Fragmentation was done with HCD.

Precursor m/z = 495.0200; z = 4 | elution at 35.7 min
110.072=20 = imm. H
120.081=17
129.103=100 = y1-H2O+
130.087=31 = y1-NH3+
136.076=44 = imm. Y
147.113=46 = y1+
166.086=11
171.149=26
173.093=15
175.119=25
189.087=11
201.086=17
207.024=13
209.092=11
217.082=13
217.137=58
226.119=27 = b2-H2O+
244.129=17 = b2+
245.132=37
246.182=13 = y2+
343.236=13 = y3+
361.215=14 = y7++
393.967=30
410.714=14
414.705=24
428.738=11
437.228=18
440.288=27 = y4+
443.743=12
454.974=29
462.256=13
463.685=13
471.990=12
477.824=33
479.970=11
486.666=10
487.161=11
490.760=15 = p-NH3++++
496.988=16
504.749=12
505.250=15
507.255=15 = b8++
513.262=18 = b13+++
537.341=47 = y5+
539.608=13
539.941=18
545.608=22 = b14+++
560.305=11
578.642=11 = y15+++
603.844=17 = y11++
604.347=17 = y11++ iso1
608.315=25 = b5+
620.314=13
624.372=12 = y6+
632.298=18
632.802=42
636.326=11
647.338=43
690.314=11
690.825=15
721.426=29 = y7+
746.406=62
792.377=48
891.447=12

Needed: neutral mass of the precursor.
That works out to 1976.051 Da: (m/z − 1.00728) × 4.

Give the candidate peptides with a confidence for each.
1. DKLNHYLEDKPSPPPVK	0.99

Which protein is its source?
Exocyst complex component 8 (EXOC8, Q8IYI6), residues 361 to 377.